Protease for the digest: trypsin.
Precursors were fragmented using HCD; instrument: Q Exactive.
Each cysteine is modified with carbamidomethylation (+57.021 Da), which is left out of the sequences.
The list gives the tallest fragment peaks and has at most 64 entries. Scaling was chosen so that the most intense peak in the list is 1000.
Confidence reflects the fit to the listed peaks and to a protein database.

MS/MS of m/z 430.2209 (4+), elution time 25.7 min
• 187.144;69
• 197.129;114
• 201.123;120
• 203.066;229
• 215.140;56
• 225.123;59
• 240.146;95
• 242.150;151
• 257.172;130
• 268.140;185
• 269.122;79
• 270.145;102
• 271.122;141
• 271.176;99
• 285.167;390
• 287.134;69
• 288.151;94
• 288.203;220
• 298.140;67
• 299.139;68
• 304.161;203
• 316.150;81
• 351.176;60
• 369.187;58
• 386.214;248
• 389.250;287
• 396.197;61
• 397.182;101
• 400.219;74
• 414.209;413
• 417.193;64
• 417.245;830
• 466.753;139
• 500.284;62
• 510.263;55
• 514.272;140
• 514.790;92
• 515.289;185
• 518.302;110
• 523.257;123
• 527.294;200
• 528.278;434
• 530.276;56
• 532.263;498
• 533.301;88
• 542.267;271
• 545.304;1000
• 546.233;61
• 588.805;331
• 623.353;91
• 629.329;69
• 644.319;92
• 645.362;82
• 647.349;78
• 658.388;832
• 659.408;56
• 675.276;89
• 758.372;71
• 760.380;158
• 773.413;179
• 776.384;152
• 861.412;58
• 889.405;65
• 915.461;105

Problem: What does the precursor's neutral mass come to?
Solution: Result 1716.854 Da; calc: (m/z − 1.00728) × 4.

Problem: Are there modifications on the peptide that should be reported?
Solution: The answer is no.

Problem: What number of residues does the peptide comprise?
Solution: 13 residues.

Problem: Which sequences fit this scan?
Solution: RQEQLMREEETLR (0.99)

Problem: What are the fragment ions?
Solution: y8²⁺ 532.263; b3 414.209; b2 285.167; y9²⁺ 588.805; y3 389.250; b4 542.267; a3 386.214; y2 288.203; b2-NH3 268.140; y6 776.384; a4 514.272; a2 257.172; y8-H2O²⁺ 523.257; y7-NH3 915.461; b3-NH3 397.182; y2-NH3 271.176; y10-NH3²⁺ 644.319; y6-H2O 758.372; y5-H2O 629.329; MRE internal 417.193; y4-H2O 500.284; b3-H2O 396.197; MREE internal 546.233; LMRE internal 530.276

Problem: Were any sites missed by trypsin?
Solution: 2 missed: after R1 and R7.

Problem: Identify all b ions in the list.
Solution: b2, b3 and b4.

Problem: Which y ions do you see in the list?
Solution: y2, y3, y6, y8 and y9.

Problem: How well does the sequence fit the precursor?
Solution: The expected m/z is 430.2217, making the error -1.9 ppm.